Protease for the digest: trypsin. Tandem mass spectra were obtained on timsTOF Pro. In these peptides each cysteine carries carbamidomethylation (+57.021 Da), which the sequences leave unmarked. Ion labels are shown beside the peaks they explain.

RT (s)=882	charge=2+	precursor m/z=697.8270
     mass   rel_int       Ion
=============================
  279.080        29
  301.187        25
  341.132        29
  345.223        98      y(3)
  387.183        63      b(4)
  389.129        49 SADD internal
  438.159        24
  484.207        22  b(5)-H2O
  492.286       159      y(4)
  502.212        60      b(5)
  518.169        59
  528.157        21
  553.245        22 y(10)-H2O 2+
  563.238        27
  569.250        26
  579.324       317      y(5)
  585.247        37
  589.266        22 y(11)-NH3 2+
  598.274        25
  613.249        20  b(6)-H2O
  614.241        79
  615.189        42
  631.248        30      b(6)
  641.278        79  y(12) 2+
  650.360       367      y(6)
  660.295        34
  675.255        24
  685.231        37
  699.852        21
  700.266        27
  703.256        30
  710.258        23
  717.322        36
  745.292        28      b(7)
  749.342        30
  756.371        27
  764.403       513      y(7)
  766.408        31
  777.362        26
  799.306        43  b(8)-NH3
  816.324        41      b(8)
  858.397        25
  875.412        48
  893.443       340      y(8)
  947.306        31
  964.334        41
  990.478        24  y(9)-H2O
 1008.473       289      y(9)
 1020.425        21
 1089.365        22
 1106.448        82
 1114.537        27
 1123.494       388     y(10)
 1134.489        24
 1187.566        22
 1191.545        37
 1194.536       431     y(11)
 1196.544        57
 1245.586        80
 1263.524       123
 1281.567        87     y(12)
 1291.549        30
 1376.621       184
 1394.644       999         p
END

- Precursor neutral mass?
  Using (m/z − 1.00728) × 2, the mass is 1393.639 Da.

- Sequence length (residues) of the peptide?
  Peptide length = 13 residues.

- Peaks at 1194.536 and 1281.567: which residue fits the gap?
  The gap is 87.031, which matches serine (S), residue mass 87.032.

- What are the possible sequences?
  LSADDENASFAVR (confidence 99%)

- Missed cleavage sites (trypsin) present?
  None.

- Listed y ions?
  y3, y4, y5, y6, y7, y8, y9, y10, y11 and y12.

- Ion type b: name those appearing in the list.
  b4, b5, b6, b7 and b8.